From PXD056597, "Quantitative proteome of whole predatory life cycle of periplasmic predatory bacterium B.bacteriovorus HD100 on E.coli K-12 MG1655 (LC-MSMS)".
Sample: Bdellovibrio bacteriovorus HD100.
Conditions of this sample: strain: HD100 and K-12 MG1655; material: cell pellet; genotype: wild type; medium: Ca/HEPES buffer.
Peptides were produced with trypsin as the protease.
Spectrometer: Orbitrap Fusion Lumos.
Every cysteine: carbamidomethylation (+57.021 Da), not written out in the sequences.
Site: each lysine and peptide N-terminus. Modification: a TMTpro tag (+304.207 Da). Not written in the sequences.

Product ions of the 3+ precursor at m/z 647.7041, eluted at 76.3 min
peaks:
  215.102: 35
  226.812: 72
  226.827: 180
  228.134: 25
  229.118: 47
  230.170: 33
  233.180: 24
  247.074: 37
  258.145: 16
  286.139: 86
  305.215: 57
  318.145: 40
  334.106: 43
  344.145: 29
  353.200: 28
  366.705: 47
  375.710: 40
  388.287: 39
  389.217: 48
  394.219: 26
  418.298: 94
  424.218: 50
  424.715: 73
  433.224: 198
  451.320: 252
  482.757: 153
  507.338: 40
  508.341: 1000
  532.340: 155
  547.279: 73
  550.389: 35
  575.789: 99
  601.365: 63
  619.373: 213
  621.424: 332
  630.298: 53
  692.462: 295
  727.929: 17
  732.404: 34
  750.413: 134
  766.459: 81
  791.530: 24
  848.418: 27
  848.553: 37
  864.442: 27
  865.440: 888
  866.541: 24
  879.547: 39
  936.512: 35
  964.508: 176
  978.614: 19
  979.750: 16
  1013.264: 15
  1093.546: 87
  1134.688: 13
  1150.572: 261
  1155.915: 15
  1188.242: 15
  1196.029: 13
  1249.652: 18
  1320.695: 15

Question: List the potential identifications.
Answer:
#1 LNSMDVEGVALGK, 0.99

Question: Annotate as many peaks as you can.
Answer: y(1) (451.320); y(2) (508.341); y(3) (621.424); y(4) (692.462); y(5) (791.530); y(6) (848.553); b(1) (418.298); b(2) (532.340); b(3) (619.373); b(4) (750.413); b(5) (865.440); b(6) (964.508); b(7) (1093.546); b(8) (1150.572); b(9) (1249.652); b(3)-H2O (601.365); b(4)-H2O (732.404); b(5)-NH3 (848.418); a(6) (936.512); DV internal (215.102); GVA internal (228.134); VE internal (229.118); MD internal (247.074); VEG internal (286.139); SMD internal (334.106); DVE internal (344.145); cleaved tag (305.215)

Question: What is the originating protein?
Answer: AsmA-like C-terminal domain-containing protein (Bd2199, Q6ML23), residues 515 to 527.

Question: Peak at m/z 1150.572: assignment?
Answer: mz=1150.572; ion=b(8); description=the first 8 residues (LNSMDVEG), charge 1+

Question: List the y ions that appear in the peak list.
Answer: y1, y2, y3, y4, y5 and y6.

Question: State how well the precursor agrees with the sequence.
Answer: The mass error is +0.3 ppm, as the calculated m/z is 647.7039.